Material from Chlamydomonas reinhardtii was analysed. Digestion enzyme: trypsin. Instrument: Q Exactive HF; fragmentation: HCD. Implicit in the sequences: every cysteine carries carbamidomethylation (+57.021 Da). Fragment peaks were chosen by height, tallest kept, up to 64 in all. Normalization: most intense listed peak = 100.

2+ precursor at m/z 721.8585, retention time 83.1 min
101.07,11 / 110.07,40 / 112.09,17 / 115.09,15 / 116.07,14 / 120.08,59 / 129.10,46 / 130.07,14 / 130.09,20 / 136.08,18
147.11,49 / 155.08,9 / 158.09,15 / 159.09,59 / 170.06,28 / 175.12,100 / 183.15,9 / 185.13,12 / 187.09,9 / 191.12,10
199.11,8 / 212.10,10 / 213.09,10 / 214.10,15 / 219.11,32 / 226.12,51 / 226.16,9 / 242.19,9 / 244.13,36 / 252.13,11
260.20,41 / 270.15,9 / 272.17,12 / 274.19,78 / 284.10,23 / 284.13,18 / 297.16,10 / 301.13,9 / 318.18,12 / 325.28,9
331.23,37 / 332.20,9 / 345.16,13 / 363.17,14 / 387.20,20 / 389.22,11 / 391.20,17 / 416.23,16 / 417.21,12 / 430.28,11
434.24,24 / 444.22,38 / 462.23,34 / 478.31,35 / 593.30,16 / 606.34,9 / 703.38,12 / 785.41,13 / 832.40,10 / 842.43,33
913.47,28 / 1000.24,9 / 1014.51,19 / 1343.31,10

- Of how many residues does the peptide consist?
  13 amino acid residues.

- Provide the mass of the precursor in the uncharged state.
  A neutral mass of 1441.702 Da follows from (m/z − 1.00728) × 2.

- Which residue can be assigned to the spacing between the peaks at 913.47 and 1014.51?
  Gap of 101.04 observed, consistent with residue mass 101.05 for threonine (T).

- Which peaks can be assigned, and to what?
  101.07,immonium Q
112.09,immonium R-NH3
158.09,y_1-NH3
159.09,immonium W
175.12,y_1
226.12,internal-AGP
284.10,b_2-NH3
301.13,b_2
430.28,y_4
785.41,y_7
842.43,y_8
913.47,y_9
1014.51,y_10

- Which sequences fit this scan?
  1. WNQTAGPEEALAR - 99%

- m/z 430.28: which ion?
  The peak at m/z 430.28 is the ion y_4, which here means the last 4 residues (ALAR), charge 1+.